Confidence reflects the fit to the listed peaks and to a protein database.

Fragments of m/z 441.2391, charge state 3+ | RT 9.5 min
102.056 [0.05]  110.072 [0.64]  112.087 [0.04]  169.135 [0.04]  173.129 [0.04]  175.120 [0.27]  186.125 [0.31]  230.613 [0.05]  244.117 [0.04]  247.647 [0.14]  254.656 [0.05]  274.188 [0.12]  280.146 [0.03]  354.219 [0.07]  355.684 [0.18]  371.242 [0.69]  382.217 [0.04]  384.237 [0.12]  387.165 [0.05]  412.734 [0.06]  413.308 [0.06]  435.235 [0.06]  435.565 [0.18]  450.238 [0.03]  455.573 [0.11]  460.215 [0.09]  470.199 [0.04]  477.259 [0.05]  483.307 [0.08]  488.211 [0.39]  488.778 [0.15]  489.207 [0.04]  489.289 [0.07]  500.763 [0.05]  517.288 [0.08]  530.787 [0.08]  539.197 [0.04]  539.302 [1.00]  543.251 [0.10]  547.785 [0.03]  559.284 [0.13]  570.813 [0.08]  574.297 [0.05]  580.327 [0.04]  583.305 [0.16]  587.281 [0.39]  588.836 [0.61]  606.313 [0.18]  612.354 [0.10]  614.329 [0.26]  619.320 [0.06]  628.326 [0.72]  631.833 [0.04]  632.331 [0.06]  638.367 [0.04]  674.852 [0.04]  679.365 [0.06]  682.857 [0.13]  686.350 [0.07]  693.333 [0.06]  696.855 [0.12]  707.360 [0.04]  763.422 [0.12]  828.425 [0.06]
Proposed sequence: RAGVVESEYRR
Confidence: 0.99
Alternative assignments: n/a
Formula: C55H92N20O18 | Theoretical neutral mass: 1320.6898 Da | Mass error: +4.2 ppm | Share of listed intensity explained: 17% | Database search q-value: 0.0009 | Source protein: CRISPR-associated protein TM1802 (Cas_TM1802) (SAMN02745219_03415, A0A1M6MEN3) | Position in protein: 654-664 | Precursor neutral mass: 1320.695 Da
Peaks accounted for: 175.12 -> y1; 247.65 -> y3^2; 355.68 -> y5^2; 547.79 -> y9^2; 583.31 -> y10^2; 384.24 -> b4; 483.31 -> b5; 612.35 -> b6; 828.43 -> b8; 574.30 -> b10^2; 477.26 -> y3-NH3; 693.33 -> y5-NH3; 435.24 -> p-H2O^3; 435.57 -> p-NH3^3; 102.06 -> E immonium; 112.09 -> R-NH3 immonium
Likely also present: DRDTVVTGRPTGHPVR, 4+, precursor 441.49. Ions: 274.19 -> y2; 371.24 -> y3; 387.17 -> b3; 488.21 -> b4; 587.28 -> b5; 686.35 -> b6; 763.42 -> y7

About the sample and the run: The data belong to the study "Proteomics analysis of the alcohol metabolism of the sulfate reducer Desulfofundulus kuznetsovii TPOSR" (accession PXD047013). The sample under study is from Desulfofundulus sp. TPOSR. Conditions of this sample: strain: TPOSR (DSM 110707); genome: GCF_011393055.1; material: cells; treatment: lactate (20 mM) as electron donor; time: mid-exponential phase. Digestion enzyme: trypsin. Mass spectrometer Orbitrap Exploris 480, fragmentation HCD.